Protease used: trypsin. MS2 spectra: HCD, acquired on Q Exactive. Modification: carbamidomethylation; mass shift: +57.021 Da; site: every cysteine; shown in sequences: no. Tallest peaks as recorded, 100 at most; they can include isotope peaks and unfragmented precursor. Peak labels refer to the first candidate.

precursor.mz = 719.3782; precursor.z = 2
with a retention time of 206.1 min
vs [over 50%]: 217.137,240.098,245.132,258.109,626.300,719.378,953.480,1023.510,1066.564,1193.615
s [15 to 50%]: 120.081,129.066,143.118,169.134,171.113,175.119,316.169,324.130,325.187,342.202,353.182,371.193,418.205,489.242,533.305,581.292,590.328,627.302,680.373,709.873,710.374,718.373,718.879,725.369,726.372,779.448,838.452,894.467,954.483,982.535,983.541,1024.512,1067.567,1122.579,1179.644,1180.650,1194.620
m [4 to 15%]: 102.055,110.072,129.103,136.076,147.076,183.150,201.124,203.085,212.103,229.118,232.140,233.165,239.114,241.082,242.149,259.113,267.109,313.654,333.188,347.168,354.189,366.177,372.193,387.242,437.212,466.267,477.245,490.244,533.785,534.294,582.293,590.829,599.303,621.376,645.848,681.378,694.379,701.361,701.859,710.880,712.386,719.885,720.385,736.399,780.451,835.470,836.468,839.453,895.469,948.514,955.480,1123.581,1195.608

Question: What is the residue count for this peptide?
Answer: Residues: 13.

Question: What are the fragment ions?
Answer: 102.055 (Imm-E) | 120.081 (Imm-F) | 175.119 (y1+) | 217.137 (a2+) | 232.140 (y2+) | 245.132 (b2+) | 316.169 (b3+) | 333.188 (y3+) | 533.305 (y5+) | 680.373 (y6+) | 681.378 (y6+ 13C) | 719.378 (precursor++) | 719.885 (precursor++ 13C) | 720.385 (precursor++ 13C2) | 779.448 (y7+) | 780.451 (y7+ 13C) | 894.467 (y8+) | 895.469 (y8+ 13C) | 1023.510 (y9+) | 1024.512 (y9+ 13C) | 1122.579 (y10+) | 1123.581 (y10+ 13C) | 1193.615 (y11+) | 1194.620 (y11+ 13C)

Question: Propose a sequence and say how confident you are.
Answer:
1. LMAVEDVFSITGR | secure

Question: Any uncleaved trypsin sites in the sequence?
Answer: No site was missed.

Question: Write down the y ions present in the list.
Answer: y1, y2, y3, y5, y6, y7, y8, y9, y10 and y11.

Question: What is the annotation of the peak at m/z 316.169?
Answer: What appears at m/z 316.169 is b3+, namely the first 3 residues (LMA), charge 1+.

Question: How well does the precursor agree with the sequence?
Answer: Theory gives m/z 719.3740; the error is then +5.9 ppm.